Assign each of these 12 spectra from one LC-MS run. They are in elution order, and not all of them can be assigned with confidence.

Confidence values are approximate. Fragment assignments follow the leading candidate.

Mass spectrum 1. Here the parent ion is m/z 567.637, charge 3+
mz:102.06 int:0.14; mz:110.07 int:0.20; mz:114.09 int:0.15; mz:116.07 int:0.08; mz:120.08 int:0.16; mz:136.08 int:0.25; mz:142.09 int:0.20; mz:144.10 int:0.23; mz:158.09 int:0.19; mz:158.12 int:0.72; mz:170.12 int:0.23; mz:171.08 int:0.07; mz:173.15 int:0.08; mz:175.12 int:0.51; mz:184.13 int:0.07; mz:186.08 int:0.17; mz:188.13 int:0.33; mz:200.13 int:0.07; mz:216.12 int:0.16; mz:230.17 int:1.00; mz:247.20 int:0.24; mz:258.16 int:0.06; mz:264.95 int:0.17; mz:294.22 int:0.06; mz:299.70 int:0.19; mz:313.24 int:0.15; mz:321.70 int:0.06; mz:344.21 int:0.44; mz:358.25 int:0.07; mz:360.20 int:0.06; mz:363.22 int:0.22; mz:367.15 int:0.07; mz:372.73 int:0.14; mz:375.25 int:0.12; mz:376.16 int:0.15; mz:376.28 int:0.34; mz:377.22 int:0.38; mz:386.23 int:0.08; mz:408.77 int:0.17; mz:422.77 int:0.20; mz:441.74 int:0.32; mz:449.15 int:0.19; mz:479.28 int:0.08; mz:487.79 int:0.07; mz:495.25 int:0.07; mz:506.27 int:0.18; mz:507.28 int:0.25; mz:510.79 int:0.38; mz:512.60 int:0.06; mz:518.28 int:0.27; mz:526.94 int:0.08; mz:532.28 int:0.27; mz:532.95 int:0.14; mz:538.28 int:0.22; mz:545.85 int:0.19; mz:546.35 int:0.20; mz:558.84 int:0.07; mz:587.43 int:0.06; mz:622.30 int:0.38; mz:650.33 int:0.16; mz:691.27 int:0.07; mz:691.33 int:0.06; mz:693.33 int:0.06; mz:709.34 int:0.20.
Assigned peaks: imm(E) 102.06, y_1-NH3 158.09, y_1 175.12, tag ion 230.17, y_2-H2O 258.16, b_1²⁺ 294.22, b_2²⁺ 358.25, b_3²⁺ 441.74, b_4²⁺ 506.27, b_1 587.43
What it could be:
* (+229.16)-K(+229.16)QEELETATR with a calcium ion in place of two protons (+37.947 Da) (unlocalised) (prob. 0.35)
* other (prob. 0.65)

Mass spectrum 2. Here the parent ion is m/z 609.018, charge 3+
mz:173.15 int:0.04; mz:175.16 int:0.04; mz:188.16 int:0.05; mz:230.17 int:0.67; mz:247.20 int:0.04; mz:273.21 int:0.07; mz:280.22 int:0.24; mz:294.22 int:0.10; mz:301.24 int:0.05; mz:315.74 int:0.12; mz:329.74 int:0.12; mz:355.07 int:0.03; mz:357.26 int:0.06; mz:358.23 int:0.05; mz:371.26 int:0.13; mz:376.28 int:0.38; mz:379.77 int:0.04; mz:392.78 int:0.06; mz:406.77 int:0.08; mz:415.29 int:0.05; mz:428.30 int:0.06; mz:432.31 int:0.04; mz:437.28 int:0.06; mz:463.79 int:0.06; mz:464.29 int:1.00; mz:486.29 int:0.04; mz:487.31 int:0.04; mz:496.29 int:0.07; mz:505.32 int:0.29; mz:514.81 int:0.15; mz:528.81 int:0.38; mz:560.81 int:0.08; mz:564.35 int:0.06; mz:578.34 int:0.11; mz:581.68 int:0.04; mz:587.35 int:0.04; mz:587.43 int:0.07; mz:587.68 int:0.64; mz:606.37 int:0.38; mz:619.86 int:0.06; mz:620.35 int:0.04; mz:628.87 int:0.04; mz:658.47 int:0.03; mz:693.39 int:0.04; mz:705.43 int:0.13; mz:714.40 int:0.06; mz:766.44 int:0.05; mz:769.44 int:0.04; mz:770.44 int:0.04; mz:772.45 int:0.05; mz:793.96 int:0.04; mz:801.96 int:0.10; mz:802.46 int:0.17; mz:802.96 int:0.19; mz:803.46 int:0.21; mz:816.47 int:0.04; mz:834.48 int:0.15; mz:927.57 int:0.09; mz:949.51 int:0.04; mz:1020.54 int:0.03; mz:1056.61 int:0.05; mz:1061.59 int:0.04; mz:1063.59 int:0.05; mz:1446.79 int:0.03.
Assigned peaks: tag ion 230.17, b_1²⁺ 294.22, b_2²⁺ 329.74, y_1 376.28, y_2-H2O 487.31, b_5²⁺ 496.29, y_2 505.32, b_6²⁺ 560.81, b_1 587.43, parent-CH4SO³⁺ 587.68, y_3 606.37, b_2 658.47, y_4 705.43, y_5-H2O 816.47, y_5 834.48, b_5-CH4SO 927.57, y_6 949.51, y_7 1020.54, b_6-CH4SO 1056.61
What it could be:
* (+229.16)-K(+229.16)AM(+15.99)ADEVTEK(+229.16) (prob. 0.99)
PTMs: a TMT 6/10/11-plex tag on the N-terminus, a TMT 6/10/11-plex tag on K1, oxidation on M3 and a TMT 6/10/11-plex tag on K10 | Matched intensity: 43% | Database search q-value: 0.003 | Species: Mus musculus

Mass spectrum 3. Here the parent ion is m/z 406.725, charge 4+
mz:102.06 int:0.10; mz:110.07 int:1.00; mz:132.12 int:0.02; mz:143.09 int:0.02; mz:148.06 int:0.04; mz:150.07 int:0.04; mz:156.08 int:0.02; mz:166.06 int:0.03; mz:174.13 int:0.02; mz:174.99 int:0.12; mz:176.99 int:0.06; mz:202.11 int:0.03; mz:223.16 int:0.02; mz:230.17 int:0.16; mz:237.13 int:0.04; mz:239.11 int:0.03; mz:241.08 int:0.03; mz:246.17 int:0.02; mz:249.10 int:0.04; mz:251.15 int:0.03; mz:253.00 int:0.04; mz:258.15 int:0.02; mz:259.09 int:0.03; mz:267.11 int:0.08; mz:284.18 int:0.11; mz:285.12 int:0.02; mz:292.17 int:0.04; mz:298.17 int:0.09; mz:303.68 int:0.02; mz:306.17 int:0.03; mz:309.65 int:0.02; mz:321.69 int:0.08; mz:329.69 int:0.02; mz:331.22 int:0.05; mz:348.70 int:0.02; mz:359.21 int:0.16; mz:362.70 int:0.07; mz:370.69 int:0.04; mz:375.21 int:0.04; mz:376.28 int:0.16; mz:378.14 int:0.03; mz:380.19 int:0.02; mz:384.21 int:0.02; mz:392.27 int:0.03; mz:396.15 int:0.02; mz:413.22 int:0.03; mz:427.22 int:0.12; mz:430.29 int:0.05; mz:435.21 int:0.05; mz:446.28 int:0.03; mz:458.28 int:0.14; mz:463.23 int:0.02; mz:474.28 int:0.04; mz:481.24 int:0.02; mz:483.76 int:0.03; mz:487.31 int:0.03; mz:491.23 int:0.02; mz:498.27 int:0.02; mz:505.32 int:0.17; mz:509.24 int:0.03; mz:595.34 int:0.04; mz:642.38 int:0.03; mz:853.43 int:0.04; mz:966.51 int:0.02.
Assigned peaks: no ion series assigned
What it could be: unassigned

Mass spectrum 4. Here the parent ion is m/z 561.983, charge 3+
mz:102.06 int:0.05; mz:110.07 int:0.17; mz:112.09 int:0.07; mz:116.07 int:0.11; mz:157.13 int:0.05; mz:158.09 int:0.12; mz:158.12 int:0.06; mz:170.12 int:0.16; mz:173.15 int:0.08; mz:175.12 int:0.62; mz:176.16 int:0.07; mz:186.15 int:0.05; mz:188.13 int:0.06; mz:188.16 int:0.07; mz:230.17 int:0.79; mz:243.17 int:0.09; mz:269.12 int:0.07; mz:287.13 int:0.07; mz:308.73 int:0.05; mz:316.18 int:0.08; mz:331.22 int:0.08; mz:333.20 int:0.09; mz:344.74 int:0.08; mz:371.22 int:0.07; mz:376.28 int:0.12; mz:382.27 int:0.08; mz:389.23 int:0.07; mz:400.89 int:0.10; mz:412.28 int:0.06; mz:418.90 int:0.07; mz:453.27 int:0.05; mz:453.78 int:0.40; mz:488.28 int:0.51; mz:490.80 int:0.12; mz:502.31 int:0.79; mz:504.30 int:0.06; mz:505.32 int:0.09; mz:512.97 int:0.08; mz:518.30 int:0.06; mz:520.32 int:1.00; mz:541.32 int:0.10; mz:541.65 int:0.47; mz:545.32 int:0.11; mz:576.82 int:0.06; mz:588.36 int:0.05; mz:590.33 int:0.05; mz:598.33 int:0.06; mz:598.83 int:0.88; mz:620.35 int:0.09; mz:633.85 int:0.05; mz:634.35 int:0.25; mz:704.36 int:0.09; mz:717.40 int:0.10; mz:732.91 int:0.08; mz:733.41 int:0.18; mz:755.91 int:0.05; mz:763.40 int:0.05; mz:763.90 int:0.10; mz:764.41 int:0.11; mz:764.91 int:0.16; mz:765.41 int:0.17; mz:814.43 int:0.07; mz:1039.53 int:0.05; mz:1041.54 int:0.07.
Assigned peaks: imm(E) 102.06, imm(R-NH3) 112.09, y_1-NH3 158.09, y_1 175.12, tag ion 230.17, y_2-NH3 287.13, b_1 331.22, b_2²⁺ 344.74, y_4 488.28, b_4²⁺ 490.80, b_5²⁺ 541.32, b_6²⁺ 598.83, b_7²⁺ 634.35, y_6 704.36
What it could be:
* (+229.16)-TK(+229.16)YETDAIQ(+0.98)R (prob. 0.99)
PTMs: a TMT 6/10/11-plex tag on the N-terminus, a TMT 6/10/11-plex tag on K2 and deamidation on Q9 | Matched intensity: 37% | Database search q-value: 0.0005

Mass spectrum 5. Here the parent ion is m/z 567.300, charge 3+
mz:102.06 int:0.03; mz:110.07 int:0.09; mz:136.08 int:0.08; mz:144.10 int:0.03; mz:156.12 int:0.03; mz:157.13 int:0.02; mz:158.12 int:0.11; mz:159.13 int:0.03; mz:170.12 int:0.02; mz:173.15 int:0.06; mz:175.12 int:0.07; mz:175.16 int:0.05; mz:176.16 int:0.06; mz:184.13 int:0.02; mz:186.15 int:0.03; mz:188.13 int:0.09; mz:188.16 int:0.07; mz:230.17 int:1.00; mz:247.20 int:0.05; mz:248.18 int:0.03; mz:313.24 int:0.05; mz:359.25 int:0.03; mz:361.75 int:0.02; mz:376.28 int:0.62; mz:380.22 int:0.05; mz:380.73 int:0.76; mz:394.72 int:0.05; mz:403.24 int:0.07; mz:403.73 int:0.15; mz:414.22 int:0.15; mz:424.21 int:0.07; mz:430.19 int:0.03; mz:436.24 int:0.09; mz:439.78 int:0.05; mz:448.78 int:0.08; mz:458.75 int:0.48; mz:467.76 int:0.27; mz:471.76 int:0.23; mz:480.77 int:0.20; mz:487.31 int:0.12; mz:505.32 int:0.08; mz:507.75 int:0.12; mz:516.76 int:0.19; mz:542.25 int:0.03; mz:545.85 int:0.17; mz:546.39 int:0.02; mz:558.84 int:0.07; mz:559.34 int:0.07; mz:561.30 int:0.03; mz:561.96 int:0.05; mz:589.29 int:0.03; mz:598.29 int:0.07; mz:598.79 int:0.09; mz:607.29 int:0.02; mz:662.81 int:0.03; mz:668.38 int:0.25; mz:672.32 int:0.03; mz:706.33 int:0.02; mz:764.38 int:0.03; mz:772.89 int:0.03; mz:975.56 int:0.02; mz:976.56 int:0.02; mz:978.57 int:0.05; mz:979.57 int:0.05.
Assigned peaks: imm(E) 102.06, imm(Y) 136.08, tag ion 230.17, y_1-NH3 359.25, y_1 376.28, y_2-H2O 487.31, y_2 505.32, b_4-H2O²⁺ 507.75, b_4²⁺ 516.76, parent-H2O³⁺ 561.30, b_5-H2O²⁺ 589.29, b_5²⁺ 598.29, b_5²⁺ isotope 598.79, b_6²⁺ 662.81, y_3 668.38
What it could be:
* (+229.16)-YK(+229.16)EDYEK(+229.16) and a calcium ion in place of two protons (+37.947 Da), position not fixed by the fragments (prob. 0.90)

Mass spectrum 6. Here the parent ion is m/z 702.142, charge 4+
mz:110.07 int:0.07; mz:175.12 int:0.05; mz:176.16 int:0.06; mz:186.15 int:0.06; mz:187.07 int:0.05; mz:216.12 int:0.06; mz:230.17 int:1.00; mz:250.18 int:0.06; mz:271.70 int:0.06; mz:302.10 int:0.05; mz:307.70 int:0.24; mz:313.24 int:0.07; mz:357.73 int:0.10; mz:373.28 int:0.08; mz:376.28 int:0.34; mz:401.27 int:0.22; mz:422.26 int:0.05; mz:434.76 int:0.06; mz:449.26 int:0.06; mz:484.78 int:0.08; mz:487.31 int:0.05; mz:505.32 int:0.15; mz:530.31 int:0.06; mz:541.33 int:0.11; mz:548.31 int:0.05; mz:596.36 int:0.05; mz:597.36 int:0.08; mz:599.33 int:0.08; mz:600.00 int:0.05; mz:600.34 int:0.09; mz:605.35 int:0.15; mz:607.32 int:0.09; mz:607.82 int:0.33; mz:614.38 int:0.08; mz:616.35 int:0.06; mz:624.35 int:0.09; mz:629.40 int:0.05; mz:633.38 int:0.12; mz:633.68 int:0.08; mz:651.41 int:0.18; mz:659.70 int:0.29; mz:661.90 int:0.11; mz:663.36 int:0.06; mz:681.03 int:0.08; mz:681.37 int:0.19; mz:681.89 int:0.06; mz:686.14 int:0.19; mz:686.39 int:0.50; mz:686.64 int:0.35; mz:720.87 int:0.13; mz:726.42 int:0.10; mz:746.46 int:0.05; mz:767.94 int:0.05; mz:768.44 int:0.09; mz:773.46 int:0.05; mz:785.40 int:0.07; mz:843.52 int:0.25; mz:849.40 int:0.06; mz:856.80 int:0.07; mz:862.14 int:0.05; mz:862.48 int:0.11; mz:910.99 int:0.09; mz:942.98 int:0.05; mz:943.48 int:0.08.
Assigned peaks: tag ion 230.17, b_2²⁺ 250.18, b_3²⁺ 307.70, y_1 376.28, y_5²⁺ 422.26, y_2-H2O 487.31, y_2 505.32, b_3-NH3 597.36, b_3 614.38, y_3-NH3 616.35, y_3 633.38, y_7²⁺ 651.41, parent-CH4SO⁴⁺ 686.14, parent-CH4SO⁴⁺ isotope 686.39, parent-CH4SO⁴⁺ 2nd isotope 686.64, y_4 746.46, y_5 843.52, b_6-NH3 943.48
What it could be:
* (+229.16)-IRDQM(+15.99)AATEQDK(+229.16)TPLQQ(+0.98)K(+229.16) (prob. 0.90)
PTMs: a TMT 6/10/11-plex tag on the N-terminus, oxidation on M5, a TMT 6/10/11-plex tag on K12, deamidation on Q17 and a TMT 6/10/11-plex tag on K18 | Matched intensity: 48% | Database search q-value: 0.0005 | Species: Mus musculus

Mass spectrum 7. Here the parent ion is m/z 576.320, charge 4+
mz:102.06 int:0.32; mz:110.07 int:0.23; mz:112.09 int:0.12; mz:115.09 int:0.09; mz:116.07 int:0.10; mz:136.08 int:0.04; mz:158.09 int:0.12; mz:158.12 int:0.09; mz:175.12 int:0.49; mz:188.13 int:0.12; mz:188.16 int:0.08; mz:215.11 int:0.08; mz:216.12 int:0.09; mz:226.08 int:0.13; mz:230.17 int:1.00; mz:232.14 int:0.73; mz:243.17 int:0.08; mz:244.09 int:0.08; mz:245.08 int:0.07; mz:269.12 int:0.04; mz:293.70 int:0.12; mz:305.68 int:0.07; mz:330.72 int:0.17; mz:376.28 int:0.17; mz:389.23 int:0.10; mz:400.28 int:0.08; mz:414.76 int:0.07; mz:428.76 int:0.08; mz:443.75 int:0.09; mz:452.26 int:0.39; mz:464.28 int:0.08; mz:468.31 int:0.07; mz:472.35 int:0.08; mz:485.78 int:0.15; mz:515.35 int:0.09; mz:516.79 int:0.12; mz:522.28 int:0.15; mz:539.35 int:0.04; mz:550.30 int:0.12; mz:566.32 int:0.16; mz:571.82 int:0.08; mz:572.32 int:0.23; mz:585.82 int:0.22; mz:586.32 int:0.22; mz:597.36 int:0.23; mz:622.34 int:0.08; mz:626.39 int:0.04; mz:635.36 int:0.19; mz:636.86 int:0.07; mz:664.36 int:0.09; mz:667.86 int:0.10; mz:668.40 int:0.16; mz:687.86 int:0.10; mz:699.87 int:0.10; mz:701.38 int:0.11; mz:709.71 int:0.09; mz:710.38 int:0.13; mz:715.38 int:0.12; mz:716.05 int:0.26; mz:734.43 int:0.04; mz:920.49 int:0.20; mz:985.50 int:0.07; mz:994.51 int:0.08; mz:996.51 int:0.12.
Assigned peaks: imm(E) 102.06, imm(R-NH3) 112.09, y_1-NH3 158.09, y_1 175.12, tag ion 230.17, b_2²⁺ 243.17, y_3²⁺ 330.72, b_5²⁺ 428.76, y_5-NH3²⁺ 443.75, y_5²⁺ 452.26, b_2-NH3 468.31, y_2-NH3 515.35, y_6²⁺ 516.79, y_7²⁺ 566.32, parent-H2O⁴⁺ 571.82, b_7²⁺ 586.32, b_3-NH3 597.36
What it could be:
* (+229.16)-VRELEWEVENEQK(+229.16)R (prob. 0.75)
* other (prob. 0.25)

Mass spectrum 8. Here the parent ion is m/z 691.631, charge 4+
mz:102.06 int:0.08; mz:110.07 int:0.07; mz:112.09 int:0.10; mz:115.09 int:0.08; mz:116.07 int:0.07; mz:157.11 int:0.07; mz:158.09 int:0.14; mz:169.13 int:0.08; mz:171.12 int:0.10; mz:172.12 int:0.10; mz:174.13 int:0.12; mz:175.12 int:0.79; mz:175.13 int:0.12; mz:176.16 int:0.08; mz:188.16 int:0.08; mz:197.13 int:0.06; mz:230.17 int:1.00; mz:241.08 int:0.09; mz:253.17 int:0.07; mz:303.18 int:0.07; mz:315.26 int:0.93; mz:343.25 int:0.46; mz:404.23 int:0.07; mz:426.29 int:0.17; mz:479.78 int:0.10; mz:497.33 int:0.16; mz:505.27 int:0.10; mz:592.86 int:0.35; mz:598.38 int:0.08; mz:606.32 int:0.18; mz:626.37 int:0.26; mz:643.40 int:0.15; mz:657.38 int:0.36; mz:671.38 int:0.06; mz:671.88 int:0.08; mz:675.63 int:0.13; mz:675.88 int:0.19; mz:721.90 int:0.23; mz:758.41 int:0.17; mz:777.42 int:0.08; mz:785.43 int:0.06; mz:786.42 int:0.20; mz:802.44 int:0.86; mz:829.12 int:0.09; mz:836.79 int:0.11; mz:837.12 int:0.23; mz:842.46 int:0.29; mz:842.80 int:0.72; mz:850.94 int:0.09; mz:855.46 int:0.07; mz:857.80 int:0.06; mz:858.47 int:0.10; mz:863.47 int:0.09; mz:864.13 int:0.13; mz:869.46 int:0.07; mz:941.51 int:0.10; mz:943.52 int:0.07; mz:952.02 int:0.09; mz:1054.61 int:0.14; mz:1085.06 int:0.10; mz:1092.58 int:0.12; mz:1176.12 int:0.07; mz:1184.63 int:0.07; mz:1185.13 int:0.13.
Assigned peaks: imm(E) 102.06, imm(R-NH3) 112.09, y_1-H2O 157.11, y_1-NH3 158.09, internal PV-CO 169.13, y_1 175.12, internal PV 197.13, tag ion 230.17, y_2 303.18, a_1 315.26, b_1 343.25, y_3 404.23, y_8²⁺ 479.78, y_4 505.27, y_10²⁺ 592.86, y_5 606.32, y_11²⁺ 657.38, y_12²⁺ 721.90, y_13-H2O²⁺ 777.42, y_13²⁺ 786.42, y_7 802.44, y_14²⁺ 850.94, y_8-NH3 941.51, y_9-NH3 1054.61
What it could be:
* (+229.16)-IM(+31.99)AEK(+229.16)EEEELLRPVTTTQR (prob. 0.85)
* other (prob. 0.15)
PTMs: a TMT 6/10/11-plex tag on the N-terminus, dioxidation on M2 and a TMT 6/10/11-plex tag on K5 | Matched intensity: 57% | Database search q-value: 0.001 | Species: Mus musculus

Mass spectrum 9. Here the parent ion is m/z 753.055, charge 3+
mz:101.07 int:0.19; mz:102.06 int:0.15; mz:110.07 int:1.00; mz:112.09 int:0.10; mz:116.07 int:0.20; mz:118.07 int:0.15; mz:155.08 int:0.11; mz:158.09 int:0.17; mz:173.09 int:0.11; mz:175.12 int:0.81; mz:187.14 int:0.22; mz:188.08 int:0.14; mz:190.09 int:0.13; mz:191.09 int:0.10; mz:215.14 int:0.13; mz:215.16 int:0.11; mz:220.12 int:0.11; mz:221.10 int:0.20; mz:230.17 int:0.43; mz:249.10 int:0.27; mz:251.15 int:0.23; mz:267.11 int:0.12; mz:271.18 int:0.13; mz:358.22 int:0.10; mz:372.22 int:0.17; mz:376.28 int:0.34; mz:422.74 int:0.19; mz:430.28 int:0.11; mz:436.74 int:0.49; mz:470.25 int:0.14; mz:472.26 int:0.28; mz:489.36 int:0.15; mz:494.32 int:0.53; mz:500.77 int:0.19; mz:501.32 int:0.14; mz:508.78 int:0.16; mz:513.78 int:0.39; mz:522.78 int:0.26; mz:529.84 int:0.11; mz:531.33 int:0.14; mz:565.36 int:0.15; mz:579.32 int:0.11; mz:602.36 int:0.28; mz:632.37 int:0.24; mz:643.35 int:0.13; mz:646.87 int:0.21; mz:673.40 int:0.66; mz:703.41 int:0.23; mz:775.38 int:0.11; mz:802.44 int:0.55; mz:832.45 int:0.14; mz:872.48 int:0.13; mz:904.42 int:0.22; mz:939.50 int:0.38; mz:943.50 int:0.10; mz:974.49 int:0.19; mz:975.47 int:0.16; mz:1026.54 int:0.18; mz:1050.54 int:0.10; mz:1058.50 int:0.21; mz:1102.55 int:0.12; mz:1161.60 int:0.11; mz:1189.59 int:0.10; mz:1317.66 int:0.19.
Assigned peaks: no ion series assigned
What it could be: no confident match

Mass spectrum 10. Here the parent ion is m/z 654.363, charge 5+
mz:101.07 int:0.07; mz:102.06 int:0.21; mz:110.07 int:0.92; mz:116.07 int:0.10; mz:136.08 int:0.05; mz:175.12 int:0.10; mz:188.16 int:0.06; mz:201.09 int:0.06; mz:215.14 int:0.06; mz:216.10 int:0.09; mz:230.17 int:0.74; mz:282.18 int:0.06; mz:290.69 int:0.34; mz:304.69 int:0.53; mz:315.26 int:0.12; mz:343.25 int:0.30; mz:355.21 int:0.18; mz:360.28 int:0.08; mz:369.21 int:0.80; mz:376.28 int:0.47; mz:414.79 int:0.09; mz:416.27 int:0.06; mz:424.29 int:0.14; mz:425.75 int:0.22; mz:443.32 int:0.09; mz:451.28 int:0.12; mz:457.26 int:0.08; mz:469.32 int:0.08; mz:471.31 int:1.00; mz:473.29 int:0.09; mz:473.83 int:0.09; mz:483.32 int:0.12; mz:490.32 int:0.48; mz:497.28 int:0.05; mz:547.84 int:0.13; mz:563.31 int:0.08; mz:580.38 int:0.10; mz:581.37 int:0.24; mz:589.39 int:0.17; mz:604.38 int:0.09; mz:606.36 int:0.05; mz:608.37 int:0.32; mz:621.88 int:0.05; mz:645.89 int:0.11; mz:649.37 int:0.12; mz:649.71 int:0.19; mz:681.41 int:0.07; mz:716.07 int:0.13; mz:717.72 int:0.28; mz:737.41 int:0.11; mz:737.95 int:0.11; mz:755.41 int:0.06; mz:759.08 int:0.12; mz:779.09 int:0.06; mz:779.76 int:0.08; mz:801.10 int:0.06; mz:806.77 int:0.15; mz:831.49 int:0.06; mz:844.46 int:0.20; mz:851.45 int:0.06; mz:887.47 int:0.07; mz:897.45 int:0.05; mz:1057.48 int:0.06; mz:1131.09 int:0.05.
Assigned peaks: imm(Q) 101.07, imm(E) 102.06, imm(H) 110.07, tag ion 230.17, y_1 376.28, b_3²⁺ 414.79, y_2-NH3 473.29, b_4²⁺ 483.32, y_2 490.32, b_5²⁺ 547.84, y_3 589.39, b_6²⁺ 604.38, y_11²⁺ 737.41
What it could be:
* (+229.16)-K(+229.16)IQHELEEAEERADIAE(+14.02)SQVNK(+229.16) (prob. 0.20)
* (+229.16)-K(+229.16)IQHELE(+14.02)EAEERADIAESQVNK(+229.16) (prob. 0.15)
* (+229.16)-K(+229.16)IQHELEE(+14.02)AEERADIAESQVNK(+229.16) (prob. 0.15)
* (+229.16)-K(+229.16)IQHELEEAE(+14.02)ERADIAESQVNK(+229.16) (prob. 0.15)
* other (prob. 0.35)
The peaks do not settle the modification site.

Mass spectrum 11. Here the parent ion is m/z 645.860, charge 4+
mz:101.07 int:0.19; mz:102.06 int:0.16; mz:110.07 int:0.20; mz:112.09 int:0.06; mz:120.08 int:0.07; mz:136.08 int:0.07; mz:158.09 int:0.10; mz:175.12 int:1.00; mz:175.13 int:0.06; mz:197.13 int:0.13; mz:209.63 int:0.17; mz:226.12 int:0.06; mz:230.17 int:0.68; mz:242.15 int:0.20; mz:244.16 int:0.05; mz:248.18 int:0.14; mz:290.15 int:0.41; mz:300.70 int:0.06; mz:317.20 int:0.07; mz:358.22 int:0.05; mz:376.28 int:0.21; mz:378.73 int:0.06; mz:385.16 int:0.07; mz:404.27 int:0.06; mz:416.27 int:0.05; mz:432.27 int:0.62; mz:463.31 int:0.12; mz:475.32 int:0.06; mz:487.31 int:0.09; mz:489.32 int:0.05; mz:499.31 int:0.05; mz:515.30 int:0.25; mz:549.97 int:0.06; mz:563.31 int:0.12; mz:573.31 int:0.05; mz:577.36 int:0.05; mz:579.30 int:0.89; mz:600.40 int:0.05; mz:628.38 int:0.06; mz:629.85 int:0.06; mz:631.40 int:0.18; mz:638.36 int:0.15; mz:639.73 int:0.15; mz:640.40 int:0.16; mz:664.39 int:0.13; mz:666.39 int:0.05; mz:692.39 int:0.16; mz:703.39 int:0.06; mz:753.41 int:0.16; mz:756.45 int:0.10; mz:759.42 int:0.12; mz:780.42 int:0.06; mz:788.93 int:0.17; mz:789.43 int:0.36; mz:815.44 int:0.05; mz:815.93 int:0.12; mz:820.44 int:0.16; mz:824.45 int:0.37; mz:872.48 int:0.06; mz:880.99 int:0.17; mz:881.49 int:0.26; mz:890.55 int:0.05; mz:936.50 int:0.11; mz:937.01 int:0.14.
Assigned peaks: imm(Q) 101.07, imm(E) 102.06, imm(R-NH3) 112.09, y_1-NH3 158.09, y_1 175.12, y_3²⁺ 209.63, y_5³⁺ 226.12, tag ion 230.17, internal LQ 242.15, b_1 317.20, b_2 416.27, internal EK(+229.16) 487.31, y_12³⁺ 549.97, y_7-NH3²⁺ 573.31, b_3 579.30, internal LEK(+229.16) 600.40, y_8-NH3²⁺ 629.85, y_8²⁺ 638.36, a_4 664.39, b_4 692.39, y_10²⁺ 753.41, y_11-NH3²⁺ 780.42, y_11²⁺ 788.93, y_12-H2O²⁺ 815.44, y_12-NH3²⁺ 815.93, b_5 820.44, y_12²⁺ 824.45, y_13-NH3²⁺ 872.48, y_13²⁺ 880.99, y_13²⁺ isotope 881.49, y_14-NH3²⁺ 936.50, y_14-NH3²⁺ isotope 937.01
What it could be:
* (+229.16)-SVM(+31.99)LQIAATELEK(+229.16)EESRR (prob. 0.90)
PTMs: a TMT 6/10/11-plex tag on the N-terminus, dioxidation on M3 and a TMT 6/10/11-plex tag on K13 | Matched intensity: 59% | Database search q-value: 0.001 | Species: Mus musculus

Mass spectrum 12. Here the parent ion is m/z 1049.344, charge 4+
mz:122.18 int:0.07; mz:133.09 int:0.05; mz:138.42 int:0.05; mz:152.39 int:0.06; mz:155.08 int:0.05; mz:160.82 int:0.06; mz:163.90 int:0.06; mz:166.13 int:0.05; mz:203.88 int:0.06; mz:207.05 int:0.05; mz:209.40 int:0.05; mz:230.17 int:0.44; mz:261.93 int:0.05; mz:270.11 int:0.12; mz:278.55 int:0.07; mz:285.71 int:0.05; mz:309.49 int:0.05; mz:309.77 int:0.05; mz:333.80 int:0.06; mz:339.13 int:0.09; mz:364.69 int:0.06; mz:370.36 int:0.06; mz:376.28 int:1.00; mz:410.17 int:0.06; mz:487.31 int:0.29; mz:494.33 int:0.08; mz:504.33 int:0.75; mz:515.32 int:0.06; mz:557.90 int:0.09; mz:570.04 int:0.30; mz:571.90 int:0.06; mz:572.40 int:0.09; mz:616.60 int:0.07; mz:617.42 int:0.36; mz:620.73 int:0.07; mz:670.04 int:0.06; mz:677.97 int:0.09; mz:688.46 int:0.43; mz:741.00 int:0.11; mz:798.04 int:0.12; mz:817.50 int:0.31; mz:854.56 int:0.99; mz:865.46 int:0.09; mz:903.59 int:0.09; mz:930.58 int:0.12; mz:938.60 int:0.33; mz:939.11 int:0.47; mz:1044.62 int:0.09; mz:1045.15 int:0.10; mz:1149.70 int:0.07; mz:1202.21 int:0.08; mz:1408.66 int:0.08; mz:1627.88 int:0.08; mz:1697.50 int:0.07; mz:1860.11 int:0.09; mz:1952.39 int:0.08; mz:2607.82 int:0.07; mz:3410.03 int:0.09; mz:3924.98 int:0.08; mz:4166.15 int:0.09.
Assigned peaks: tag ion 230.17, internal PDG 270.11, y_1 376.28, y_2-NH3 487.31, b_7³⁺ 494.33, y_2 504.33, b_9³⁺ 570.04, b_4²⁺ 571.90, y_3 617.42, y_4 688.46, b_7²⁺ 741.00, y_5 817.50, b_9²⁺ 854.56, y_6 930.58, b_11²⁺ 938.60, b_11²⁺ isotope 939.11, y_7 1044.62
What it could be:
* (+229.16)-K(+229.16)K(+229.16)PTPIQLNPAPDGSAVN(+0.98)GTSSAETNLEALQK(+229.16) (prob. 0.75)
* other (prob. 0.25)

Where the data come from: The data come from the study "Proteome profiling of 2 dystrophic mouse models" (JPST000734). Species: Mus musculus. Recorded for this sample: strain: C57BL/6 background; material: tibialis anterior muscle; health: mixed: healthy and Duchenne muscular dystrophy models; time: 80 weeks of age; multiplexed genotypes: wild type, mdx, mdx52 (3 mice each); fraction: IEF fraction 70. Proteolysis: trypsin. The peptide ions were fragmented by HCD; the mass spectrometer was Q Exactive.